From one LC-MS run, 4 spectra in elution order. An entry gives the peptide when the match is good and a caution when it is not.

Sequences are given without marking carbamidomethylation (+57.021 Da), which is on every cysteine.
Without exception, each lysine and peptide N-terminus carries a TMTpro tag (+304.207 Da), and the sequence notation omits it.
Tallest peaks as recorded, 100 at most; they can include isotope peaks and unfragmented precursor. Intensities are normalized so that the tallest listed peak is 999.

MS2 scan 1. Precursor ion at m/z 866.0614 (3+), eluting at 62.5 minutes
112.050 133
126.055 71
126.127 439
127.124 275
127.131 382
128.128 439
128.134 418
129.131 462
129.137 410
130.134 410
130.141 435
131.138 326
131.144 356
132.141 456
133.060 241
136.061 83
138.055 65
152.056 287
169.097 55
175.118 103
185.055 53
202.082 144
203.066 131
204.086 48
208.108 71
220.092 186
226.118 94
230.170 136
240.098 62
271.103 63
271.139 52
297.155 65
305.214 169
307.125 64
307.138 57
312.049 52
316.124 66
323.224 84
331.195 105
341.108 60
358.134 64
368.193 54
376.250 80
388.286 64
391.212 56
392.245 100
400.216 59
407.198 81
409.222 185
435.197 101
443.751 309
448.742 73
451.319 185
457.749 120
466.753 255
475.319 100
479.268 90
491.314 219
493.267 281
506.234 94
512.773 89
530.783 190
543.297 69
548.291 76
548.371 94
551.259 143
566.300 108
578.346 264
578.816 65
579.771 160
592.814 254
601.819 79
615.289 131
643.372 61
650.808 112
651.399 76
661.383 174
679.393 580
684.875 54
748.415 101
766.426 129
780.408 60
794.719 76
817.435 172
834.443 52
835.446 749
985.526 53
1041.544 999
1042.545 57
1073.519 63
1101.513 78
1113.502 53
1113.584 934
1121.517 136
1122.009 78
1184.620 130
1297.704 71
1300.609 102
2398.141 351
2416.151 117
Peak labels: 220.092 [y2], 307.125 [y3], 392.245 [b1], 491.314 [b2], 578.346 [b3], 679.393 [b4], 766.426 [b5], 1101.513 [b8], 1300.609 [b11], 202.082 [y2-H2O], 203.066 [y2-NH3], 661.383 [b4-H2O], 748.415 [b5-H2O], 835.446 [b6-H3PO4], 651.399 [a4], 1073.519 [a8], 226.118 [int PAG], 271.139 [int AGAA], 297.155 [int PAGA], 316.124 [int SNN], 368.193 [int PAGAA], 305.214 [whole tag], 126.127 [reporter ion], 127.124 [reporter ion], 127.131 [reporter ion], 128.128 [reporter ion], 128.134 [reporter ion], 129.131 [reporter ion], 129.137 [reporter ion], 130.134 [reporter ion], 130.141 [reporter ion], 131.138 [reporter ion], 131.144 [reporter ion], 132.141 [reporter ion]
Matches:
  SVSTSS(+79.97)PAGAAIASTSGASNNSSSN [90%]
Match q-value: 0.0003; Protein's organism: Mus musculus

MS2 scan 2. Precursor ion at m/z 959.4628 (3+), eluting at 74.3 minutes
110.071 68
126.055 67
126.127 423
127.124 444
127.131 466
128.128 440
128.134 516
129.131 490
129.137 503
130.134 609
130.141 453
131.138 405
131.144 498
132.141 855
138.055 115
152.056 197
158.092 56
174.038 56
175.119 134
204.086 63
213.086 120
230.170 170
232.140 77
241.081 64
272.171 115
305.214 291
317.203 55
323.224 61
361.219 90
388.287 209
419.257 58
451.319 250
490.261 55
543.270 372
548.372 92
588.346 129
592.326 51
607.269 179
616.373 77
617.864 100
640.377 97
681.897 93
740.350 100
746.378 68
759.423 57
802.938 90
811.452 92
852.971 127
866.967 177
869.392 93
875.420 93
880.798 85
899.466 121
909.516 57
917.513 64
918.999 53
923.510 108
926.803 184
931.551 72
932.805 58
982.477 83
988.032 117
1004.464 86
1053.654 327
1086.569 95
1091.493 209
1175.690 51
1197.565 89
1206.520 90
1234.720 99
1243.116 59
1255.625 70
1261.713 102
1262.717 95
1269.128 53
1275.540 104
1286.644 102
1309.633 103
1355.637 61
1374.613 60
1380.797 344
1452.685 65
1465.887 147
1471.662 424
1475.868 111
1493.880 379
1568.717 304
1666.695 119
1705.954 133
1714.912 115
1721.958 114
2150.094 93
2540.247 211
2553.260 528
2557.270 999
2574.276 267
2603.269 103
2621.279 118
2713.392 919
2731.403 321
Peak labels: 175.119 [y1], 232.140 [y2], 607.269 [y5], 317.203 [b3²⁺], 1175.690 [b8], 588.346 [b8²⁺], 759.423 [b12²⁺], 802.938 [b13²⁺], 866.967 [b14²⁺], 923.510 [b15²⁺], 988.032 [b16²⁺], 158.092 [y1-NH3], 543.270 [y5-CH4SO], 616.373 [b3-NH3], 917.513 [b6-NH3], 1714.912 [b14-H2O], 1086.569 [b18-H3PO4²⁺], 926.803 [p-H3PO4³⁺], 305.214 [whole tag], 126.127 [reporter ion], 127.124 [reporter ion], 127.131 [reporter ion], 128.128 [reporter ion], 128.134 [reporter ion], 129.131 [reporter ion], 129.137 [reporter ion], 130.134 [reporter ion], 130.141 [reporter ion], 131.138 [reporter ion], 131.144 [reporter ion], 132.141 [reporter ion]
Matches:
  TARPFGIQSPGTSQIEQS(+79.97)PMM(+15.99)GR [45%]
  TARPFGIQSPGTSQIEQS(+79.97)PM(+15.99)MGR [45%]
Protein's organism: Mus musculus

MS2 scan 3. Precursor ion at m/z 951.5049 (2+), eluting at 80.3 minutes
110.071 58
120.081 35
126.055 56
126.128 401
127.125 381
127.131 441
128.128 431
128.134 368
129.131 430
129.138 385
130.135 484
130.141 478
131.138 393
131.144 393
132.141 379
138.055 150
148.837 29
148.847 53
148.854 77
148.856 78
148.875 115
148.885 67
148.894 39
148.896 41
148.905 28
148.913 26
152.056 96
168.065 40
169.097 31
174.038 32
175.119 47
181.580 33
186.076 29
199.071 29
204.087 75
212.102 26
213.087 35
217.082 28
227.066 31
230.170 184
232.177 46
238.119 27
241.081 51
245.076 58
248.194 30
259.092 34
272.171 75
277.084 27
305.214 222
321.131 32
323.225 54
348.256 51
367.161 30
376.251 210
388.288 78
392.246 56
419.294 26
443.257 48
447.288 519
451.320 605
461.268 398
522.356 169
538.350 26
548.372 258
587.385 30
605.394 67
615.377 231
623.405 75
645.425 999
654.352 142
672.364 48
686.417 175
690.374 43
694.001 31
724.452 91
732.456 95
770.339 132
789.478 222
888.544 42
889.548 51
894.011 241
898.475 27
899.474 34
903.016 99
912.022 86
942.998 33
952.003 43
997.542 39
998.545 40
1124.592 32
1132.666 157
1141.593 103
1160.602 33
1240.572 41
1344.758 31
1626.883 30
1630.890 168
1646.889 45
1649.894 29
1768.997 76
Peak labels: 451.320 [y1], 548.372 [y2], 645.425 [y3], 732.456 [y4], 789.478 [y5], 888.544 [y6], 1132.666 [y8], 392.246 [b1], 770.339 [b4], 461.268 [b2-H3PO4], 672.364 [b4-H3PO4], 942.998 [p-NH3²⁺], 120.081 [immonium F], 305.214 [whole tag], 126.128 [reporter ion], 127.125 [reporter ion], 127.131 [reporter ion], 128.128 [reporter ion], 128.134 [reporter ion], 129.131 [reporter ion], 129.138 [reporter ion], 130.135 [reporter ion], 130.141 [reporter ion], 131.138 [reporter ion], 131.144 [reporter ion], 132.141 [reporter ion]
Matches:
  SS(+79.97)PNPFVGSPPK [99%]
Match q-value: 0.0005; Protein's organism: Mus musculus

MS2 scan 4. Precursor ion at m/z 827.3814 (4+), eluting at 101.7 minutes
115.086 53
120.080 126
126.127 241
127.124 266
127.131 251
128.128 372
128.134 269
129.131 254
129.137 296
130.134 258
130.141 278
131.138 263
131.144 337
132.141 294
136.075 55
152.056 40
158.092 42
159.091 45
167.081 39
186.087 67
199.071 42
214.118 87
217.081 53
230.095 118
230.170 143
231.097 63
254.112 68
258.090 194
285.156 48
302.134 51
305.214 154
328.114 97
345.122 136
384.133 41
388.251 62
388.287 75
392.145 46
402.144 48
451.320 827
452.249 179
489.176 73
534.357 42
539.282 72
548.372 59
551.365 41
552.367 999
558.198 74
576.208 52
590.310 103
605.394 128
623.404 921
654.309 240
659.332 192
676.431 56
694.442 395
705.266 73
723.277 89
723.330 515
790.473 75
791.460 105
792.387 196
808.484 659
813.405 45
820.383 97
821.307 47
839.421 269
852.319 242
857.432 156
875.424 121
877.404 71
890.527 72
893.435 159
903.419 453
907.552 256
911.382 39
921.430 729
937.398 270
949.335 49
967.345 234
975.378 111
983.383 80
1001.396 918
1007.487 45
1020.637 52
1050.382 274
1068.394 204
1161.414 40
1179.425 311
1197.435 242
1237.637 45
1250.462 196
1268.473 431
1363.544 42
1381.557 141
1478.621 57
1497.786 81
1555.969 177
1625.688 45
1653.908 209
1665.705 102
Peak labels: 451.320 [y1], 552.367 [y2], 623.404 [y3], 694.442 [y4], 808.484 [y5], 907.552 [y6], 1020.637 [y7], 452.249 [b1], 539.282 [b2], 654.309 [b3], 821.307 [b4], 534.357 [y2-H2O], 605.394 [y3-H2O], 676.431 [y4-H2O], 790.473 [y5-H2O], 791.460 [y5-NH3], 890.527 [y6-NH3], 590.310 [b3-CH4SO], 723.330 [b4-H3PO4], 820.383 [b5-H3PO4], 921.430 [b6-H3PO4], 1001.396 [b6-H2O], 158.092 [int NA-CO], 186.087 [int NA], 199.071 [int DT-H2O], 214.118 [int VN], 217.081 [int DT], 230.095 [int PC-CO], 231.097 [int TE], 258.090 [int PC], 285.156 [int VNA], 302.134 [int TEA], 345.122 [int PCS], 392.145 [int FED], 402.144 [int PCSG], 489.176 [int PCSGS], 576.208 [int PCSGSS], 120.080 [immonium F], 305.214 [whole tag], 126.127 [reporter ion], 127.124 [reporter ion], 127.131 [reporter ion], 128.128 [reporter ion], 128.134 [reporter ion], 129.131 [reporter ion], 129.137 [reporter ion], 130.134 [reporter ion], 130.141 [reporter ion], 131.138 [reporter ion], 131.144 [reporter ion], 132.141 [reporter ion]
Matches:
  M(+15.99)SDS(+79.97)PTPCSGSSFEDTEALVNAATK [99%]
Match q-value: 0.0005; Protein's organism: Mus musculus

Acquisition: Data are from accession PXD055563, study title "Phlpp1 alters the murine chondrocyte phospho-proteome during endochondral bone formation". Species: Mus musculus. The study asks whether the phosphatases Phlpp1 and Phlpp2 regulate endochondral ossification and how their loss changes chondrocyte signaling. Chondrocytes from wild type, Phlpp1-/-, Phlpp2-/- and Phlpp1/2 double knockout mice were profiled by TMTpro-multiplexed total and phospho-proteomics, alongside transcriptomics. Sample details: material: chondrocytes; extract: phosphopeptide enriched (Fe-NTA); fraction: 02. The sample was digested using trypsin. Spectra were acquired on Orbitrap Fusion Lumos.